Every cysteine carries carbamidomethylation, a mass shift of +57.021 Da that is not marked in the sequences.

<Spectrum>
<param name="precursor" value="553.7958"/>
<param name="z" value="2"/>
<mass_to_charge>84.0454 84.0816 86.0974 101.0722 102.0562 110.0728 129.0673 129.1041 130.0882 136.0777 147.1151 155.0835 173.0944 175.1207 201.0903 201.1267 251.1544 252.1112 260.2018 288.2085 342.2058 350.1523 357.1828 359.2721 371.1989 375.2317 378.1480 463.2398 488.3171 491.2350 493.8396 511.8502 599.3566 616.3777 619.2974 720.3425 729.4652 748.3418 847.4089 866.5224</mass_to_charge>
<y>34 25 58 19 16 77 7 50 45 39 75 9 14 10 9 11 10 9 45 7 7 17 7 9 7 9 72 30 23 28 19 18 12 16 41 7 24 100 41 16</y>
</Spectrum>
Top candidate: (pyro)-QEHIQEVLK - 0.99
Mods: cyclisation to pyroglutamate on the N-terminus | Molecular formula: C49H79N13O16 | Theoretical neutral mass: 1105.5768 Da | Intensity explained: 85% | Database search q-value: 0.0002
Explained peaks:
y1+ +K	147.1151
y2+ +L	260.2018
y3+ +V	359.2721
y4+ +E	488.3171
y5+ +Q	616.3777
y6+ +I	729.4652
y7+ +H	866.5224
b3+ +(pyro)-QEH	378.1480
b4+ +I	491.2350
b5+ +Q	619.2974
b6+ +E	748.3418
b7+ +V	847.4089
y1-H2O+	129.1041
y1-NH3+	130.0882
y5-NH3+	599.3566
a1+	84.0454
a3+	350.1523
a4+	463.2398
a6+	720.3425
internal HI	251.1544
internal EVL	342.2058
internal QEV	357.1828
internal IQE	371.1989
immonium K-NH3	84.0816
immonium L/I	86.0974
immonium Q	101.0722
immonium E	102.0562
immonium H	110.0728

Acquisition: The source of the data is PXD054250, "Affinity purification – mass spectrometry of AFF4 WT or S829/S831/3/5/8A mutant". The sample was taken from Homo sapiens. Conditions of this sample: strain: HEK293T; material: cells; treatment: insulin; dose: 100 nM; time: 30 min; extract: anti-FLAG immunoprecipitation. For digestion, trypsin was used. Acquired on Orbitrap Fusion Lumos. Where isotope peaks gave a fragment's charge, it was converted to its singly charged m/z.